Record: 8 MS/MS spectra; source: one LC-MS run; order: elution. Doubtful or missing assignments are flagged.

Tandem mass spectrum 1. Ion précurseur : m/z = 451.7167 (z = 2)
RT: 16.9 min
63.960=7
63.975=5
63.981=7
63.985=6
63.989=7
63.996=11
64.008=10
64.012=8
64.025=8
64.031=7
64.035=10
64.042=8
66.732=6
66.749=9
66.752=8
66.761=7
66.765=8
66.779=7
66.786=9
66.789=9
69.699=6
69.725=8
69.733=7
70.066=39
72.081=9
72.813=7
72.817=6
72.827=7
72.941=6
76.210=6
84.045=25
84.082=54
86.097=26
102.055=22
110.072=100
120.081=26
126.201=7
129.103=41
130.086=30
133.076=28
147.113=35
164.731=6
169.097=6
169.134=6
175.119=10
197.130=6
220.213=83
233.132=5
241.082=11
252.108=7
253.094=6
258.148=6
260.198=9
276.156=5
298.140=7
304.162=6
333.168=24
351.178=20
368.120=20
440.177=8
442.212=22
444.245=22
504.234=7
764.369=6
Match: no reliable match

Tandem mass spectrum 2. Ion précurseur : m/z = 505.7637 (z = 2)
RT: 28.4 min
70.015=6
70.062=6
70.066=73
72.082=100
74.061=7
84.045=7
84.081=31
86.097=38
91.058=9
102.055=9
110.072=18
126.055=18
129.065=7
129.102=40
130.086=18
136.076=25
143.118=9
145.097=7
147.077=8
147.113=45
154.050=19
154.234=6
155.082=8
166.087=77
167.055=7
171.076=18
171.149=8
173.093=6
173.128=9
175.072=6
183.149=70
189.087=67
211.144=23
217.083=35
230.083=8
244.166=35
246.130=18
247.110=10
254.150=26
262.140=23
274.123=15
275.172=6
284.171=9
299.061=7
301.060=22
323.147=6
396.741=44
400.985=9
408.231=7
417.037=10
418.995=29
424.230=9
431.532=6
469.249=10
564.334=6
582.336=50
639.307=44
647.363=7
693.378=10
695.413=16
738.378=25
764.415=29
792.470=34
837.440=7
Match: VM(ox)ASSISTAK
How sure: 0.45
Lower-ranked matches: -
Labelled peaks: 72.082 imm. V | 74.061 imm. T | 84.081 imm. K-NH3 | 86.097 imm. L/I | 129.102 y1-H2O | 130.086 y1-NH3 | 147.113 y1 | 247.110 b2 | 254.150 b3-CH4SO | 693.378 y7 | 764.415 y8
Probable co-eluting peptide: ATVVYSNGAK, 2+, precursor 505.27. Ions: 173.093 b2 | 275.172 y3 | 639.307 y6 | 738.378 y7 | 837.440 y8

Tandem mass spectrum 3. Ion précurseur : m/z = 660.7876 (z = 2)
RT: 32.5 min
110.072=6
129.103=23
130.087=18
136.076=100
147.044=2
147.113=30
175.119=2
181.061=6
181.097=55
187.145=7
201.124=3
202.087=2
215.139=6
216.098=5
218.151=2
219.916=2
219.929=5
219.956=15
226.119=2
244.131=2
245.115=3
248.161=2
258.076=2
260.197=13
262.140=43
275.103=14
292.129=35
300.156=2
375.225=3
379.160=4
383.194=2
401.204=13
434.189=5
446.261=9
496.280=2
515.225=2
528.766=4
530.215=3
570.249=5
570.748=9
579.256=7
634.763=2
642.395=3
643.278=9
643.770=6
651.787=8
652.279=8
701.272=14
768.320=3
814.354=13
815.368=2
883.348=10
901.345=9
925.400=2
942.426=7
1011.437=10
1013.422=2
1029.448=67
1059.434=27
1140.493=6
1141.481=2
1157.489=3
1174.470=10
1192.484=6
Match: not identified

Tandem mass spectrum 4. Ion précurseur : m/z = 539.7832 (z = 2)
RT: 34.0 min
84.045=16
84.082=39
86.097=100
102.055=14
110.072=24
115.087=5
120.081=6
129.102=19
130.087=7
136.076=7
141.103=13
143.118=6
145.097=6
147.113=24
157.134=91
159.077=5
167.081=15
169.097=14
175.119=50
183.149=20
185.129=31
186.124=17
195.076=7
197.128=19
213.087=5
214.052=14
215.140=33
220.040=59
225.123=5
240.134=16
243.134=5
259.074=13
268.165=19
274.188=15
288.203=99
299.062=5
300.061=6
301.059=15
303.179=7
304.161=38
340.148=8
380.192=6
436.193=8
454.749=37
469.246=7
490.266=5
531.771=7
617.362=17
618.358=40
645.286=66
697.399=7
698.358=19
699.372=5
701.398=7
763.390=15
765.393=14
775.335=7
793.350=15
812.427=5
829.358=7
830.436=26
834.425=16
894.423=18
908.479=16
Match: AIEM(ox)GSTVVR
How sure: 0.75
Lower-ranked matches: -
Labelled peaks: 84.045 imm. E-H2O | 86.097 imm. L/I | 102.055 imm. E | 157.134 a2 | 175.119 y1 | 185.129 b2 | 274.188 y2 | 618.358 y6 | 701.398 y7-CH4SO | 765.393 y7 | 830.436 y8-CH4SO

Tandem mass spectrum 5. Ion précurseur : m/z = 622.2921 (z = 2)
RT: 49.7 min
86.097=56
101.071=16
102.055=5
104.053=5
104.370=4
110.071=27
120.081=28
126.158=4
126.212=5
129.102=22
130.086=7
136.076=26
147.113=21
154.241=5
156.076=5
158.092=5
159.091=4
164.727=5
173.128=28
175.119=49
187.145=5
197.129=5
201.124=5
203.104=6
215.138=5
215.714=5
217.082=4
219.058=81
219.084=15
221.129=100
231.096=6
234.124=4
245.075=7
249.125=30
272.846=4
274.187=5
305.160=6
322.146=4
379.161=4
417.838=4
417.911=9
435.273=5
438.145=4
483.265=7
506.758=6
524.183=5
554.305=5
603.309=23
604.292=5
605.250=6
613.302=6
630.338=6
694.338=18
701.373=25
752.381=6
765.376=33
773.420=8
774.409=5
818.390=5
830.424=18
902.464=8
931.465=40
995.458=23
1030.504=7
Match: TFTEAC(cam)LM(ox)VR
How sure: 0.60
Lower-ranked matches: -
Labelled peaks: 86.097 imm. L/I | 102.055 imm. E | 104.053 imm. M | 120.081 imm. F | 158.092 y1-NH3 | 175.119 y1 | 221.129 a2 | 249.125 b2 | 274.187 y2 | 630.338 y5-CH4SO | 694.338 y5 | 701.373 y6-CH4SO | 765.376 y6 | 830.424 y7-CH4SO | 931.465 y8-CH4SO | 995.458 y8

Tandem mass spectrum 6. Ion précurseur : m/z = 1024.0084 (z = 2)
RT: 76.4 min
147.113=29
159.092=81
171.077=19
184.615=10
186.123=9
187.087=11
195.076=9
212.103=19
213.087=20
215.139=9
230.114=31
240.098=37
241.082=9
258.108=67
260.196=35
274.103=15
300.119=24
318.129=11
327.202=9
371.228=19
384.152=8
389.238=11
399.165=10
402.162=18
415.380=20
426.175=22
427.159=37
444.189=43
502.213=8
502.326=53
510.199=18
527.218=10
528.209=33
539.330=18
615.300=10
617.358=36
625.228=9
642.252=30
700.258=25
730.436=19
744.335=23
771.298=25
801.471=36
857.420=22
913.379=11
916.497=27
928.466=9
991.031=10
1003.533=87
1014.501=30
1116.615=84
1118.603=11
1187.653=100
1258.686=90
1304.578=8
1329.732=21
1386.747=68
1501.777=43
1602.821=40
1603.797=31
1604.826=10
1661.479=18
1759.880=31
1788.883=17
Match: no peptide assigned

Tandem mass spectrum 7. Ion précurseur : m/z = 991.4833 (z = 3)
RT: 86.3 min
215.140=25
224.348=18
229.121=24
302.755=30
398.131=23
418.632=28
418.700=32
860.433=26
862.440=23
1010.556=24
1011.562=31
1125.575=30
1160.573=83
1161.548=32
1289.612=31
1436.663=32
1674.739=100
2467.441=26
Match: unknown

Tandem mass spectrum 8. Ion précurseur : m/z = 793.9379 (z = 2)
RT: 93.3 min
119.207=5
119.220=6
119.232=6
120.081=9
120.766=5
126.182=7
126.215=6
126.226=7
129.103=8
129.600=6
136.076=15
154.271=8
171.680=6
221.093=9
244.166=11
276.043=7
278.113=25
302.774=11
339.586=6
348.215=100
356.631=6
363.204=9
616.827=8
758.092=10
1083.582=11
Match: YGGLLDFLIFGFPK
How sure: 0.70
Lower-ranked matches: -
Labelled peaks: 120.081 imm. F | 129.103 y1-H2O | 136.076 imm. Y | 221.093 b2 | 244.166 y2 | 278.113 b3 | 1083.582 y9

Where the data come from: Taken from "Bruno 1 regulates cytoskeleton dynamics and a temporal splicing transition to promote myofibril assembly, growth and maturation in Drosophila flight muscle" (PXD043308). Sampled organism(s): Drosophila melanogaster. Experimental condition: material: flight muscle. The proteins were cleaved with trypsin. Precursors were fragmented using HCD; instrument: Q Exactive HF.